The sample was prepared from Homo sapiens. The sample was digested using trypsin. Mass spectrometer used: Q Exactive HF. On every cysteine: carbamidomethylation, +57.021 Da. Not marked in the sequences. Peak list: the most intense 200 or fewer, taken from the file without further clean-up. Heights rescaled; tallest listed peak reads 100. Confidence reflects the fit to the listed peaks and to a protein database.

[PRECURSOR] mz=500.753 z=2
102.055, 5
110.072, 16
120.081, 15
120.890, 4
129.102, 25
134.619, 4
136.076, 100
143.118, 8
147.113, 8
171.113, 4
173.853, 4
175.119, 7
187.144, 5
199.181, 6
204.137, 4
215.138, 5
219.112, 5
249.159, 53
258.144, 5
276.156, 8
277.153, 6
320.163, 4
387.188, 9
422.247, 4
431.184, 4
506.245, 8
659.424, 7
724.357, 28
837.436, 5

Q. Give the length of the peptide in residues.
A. 8 amino acid residues.

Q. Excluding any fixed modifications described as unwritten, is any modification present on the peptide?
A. No, nothing to report.

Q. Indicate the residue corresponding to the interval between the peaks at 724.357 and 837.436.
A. Observed 113.079, residue mass 113.084, matched to leucine or isoleucine (L/I).

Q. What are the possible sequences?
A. YLAFTEEK [very strong, 99%]

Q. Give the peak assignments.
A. [(147.113, "y1+"), (276.156, "y2+"), (506.245, "y4+"), (724.357, "y6+"), (837.436, "y7+"), (277.153, "b2+"), (129.102, "y1-H2O+"), (258.144, "y2-H2O+"), (387.188, "y3-H2O+"), (249.159, "a2+"), (219.112, "int AF"), (320.163, "int AFT"), (102.055, "imm. E"), (120.081, "imm. F"), (136.076, "imm. Y")]

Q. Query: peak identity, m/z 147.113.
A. At m/z 147.113 the ion is y1+, which denotes the last residue (K), charge 1+.

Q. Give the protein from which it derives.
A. AT-rich interactive domain-containing protein 1A (ARID1A, O14497), residues 1027 to 1034.

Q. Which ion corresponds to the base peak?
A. m/z 136.076 is labelled imm. Y, which refers to the immonium ion of tyrosine.